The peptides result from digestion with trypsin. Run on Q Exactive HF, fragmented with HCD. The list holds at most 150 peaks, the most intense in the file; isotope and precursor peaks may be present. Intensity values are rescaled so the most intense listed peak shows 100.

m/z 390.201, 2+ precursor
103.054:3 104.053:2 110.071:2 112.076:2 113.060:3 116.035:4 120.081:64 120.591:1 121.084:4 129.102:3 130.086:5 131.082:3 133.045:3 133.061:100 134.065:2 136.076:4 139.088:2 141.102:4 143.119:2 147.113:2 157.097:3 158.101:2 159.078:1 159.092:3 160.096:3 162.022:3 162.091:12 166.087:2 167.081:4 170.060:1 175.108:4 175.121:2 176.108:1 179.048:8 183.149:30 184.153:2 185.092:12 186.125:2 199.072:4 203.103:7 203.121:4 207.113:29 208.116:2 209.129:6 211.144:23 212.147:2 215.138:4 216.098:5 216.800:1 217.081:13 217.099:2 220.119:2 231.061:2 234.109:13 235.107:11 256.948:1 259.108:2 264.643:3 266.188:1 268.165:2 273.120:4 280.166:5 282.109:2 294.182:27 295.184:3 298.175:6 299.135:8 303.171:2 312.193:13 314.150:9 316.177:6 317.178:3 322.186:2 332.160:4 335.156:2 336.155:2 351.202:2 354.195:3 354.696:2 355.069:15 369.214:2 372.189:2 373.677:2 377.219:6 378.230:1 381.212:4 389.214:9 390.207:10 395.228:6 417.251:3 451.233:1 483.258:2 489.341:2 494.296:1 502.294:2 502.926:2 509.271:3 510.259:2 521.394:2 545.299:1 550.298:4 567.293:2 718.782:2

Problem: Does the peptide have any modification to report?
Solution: No, nothing to report.

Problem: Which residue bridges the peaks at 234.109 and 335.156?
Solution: Here the gap is 101.047, a match for threonine (T) with its residue mass of 101.048.

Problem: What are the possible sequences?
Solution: FSPLTTN
ID confidence: probable

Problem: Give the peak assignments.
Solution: 116.035: y1-NH3, 120.081: imm. F, 121.084: imm. F isotope, 133.061: y1, 134.065: y1 isotope, 157.097: int SP-CO, 167.081: int SP-H2O, 175.108: int TT-CO, 183.149: int PL-CO, 184.153: int PL-CO isotope, 185.092: int SP, 203.103: int TT, 207.113: a2, 208.116: a2 isotope, 211.144: int PL, 212.147: int PL isotope, 215.138: int LT, 216.098: y2-H2O, 217.081: y2-NH3, 217.099: b2-H2O, 234.109: y2, 235.107: b2, 280.166: int SPL-H2O, 294.182: int PLT-H2O, 295.184: int PLT-H2O isotope, 298.175: int SPL, 312.193: int PLT, 314.150: b3-H2O, 332.160: b3, 335.156: y3, 545.299: y5

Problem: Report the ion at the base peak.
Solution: Ion y1 is the peak at m/z 133.061: the last residue (N), charge 1+.

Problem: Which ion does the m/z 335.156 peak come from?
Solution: At m/z 335.156: y3, corresponding to the last 3 residues (TTN), charge 1+.

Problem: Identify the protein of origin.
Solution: ATP synthase peripheral stalk subunit OSCP, mitochondrial (ATP5PO, P48047), residues 101 to 107.